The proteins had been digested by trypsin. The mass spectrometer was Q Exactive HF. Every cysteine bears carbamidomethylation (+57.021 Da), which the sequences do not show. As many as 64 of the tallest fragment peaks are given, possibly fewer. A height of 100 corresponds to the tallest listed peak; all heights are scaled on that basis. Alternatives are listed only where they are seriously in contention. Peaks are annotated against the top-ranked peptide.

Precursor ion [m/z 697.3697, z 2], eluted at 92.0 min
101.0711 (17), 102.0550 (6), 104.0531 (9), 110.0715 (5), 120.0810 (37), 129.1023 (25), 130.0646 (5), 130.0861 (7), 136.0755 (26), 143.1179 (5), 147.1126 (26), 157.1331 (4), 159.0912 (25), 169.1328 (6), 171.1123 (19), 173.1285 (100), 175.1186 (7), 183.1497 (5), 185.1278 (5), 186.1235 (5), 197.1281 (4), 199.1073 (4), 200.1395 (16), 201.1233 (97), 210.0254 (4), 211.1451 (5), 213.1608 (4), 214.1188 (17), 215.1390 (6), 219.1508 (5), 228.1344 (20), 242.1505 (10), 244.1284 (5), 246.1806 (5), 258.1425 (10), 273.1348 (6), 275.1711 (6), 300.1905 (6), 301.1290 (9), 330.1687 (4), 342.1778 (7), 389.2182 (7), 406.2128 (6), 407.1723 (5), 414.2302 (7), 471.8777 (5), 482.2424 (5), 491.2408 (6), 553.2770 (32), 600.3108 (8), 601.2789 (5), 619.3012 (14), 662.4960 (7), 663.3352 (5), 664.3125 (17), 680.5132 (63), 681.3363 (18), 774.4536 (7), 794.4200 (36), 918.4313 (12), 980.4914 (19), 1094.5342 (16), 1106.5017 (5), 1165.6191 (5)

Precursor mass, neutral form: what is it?
It is 1392.725 Da, since (m/z − 1.00728) × 2 gives that value.

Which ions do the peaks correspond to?
101.0711  imm Q
104.0531  imm M
120.0810  imm F
129.1023  y1-18
130.0861  y1-17
147.1126  y1
159.0912  imm W
173.1285  a2
186.1235  VN-28 internal
201.1233  b2
213.1608  LV internal
214.1188  VN internal
242.1505  IQ internal
258.1425  y2-17
273.1348  NW-28 internal
275.1711  y2
300.1905  b3
301.1290  NW internal
389.2182  IQF internal
406.2128  y3
407.1723  QFM internal
414.2302  b4
482.2424  y7-17(2+)
553.2770  y4
600.3108  b5
664.3125  y5-17
681.3363  y5
794.4200  y6
980.4914  y7
1094.5342  y8

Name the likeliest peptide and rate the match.
1) SLVNWIQFMQK, probability 99%